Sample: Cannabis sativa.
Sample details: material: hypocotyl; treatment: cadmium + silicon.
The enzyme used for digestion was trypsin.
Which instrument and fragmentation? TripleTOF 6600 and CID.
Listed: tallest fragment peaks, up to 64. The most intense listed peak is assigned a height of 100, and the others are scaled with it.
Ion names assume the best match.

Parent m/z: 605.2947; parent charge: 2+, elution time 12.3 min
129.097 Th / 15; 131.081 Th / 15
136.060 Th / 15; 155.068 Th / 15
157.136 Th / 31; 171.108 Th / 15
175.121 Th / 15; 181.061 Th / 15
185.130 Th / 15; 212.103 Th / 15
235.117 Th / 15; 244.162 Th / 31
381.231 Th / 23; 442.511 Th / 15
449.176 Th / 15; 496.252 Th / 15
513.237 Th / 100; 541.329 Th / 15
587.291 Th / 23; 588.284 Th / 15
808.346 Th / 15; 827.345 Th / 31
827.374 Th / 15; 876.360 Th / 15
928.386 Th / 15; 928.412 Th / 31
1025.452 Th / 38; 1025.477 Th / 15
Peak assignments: {"y2": 244.162, "y3": 381.231, "y4": 496.252, "y7": 827.345, "y8": 928.412, "y9": 1025.452, "y9^2+": 513.237, "b2": 185.130, "a2": 157.136}
Call: ALPTESDDHPK - 99%
Mods: none; Chemical formula: C51H80N14O20; Theoretical neutral mass: 1208.5673 Da; Share of listed intensity explained: 51%; Backbone bonds with an ion: 6 of 10; Neutral mass: 1208.575 Da; Residues whose order the peaks leave open: A1-L2, E5-D7, P10-K11